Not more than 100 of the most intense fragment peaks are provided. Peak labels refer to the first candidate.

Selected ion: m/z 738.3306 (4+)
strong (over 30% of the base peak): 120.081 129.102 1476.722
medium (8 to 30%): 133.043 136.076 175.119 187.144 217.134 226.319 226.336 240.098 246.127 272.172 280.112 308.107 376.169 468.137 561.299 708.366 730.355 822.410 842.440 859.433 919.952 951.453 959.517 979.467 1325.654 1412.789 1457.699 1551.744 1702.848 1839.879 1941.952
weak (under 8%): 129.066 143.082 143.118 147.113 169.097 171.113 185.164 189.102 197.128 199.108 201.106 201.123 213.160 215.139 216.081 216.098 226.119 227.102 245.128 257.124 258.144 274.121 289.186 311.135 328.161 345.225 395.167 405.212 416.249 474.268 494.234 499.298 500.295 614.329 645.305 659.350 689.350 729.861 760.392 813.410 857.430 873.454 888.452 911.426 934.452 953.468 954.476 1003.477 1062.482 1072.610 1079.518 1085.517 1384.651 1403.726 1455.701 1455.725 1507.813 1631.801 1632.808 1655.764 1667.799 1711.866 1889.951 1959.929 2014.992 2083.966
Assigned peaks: 175.119 is y1 +R, 345.225 is y3 +VA, 474.268 is y4 +E, 561.299 is y5 +S, 708.366 is y6 +F, 822.410 is y7 +N, 951.453 is y8 +E, 1079.518 is y9 +Q, 308.107 is b2 +C[Carbamidomethyl]F, 468.137 is b3 +C[Carbamidomethyl], 1062.482 is y9-NH3, 133.043 is a1, 280.112 is a2, 120.081 is imm(F)
Interpretation: C[Carbamidomethyl]FC[Carbamidomethyl]MTDDKVDKTLEQQENFSEVAR (probable)
Formula: C122H192N34O45S3 | Bond coverage: 10 of 23 | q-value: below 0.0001 | Neutral mass: 2949.293 Da | Residues whose order the peaks leave open: C1-F2, M4-Q15, V22-A23

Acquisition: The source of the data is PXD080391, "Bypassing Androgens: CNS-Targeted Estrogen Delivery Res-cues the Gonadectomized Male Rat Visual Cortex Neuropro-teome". The analysed material came from Rattus norvegicus. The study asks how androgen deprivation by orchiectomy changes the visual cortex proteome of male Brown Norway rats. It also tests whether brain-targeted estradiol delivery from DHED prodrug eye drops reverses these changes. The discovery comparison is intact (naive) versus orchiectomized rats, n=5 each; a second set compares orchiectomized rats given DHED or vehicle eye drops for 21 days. Conditions of this sample: strain: Brown Norway; material: visual cortex; treatment: orchiectomy. Digestion enzyme: trypsin. MS/MS acquired on Orbitrap Exploris 480.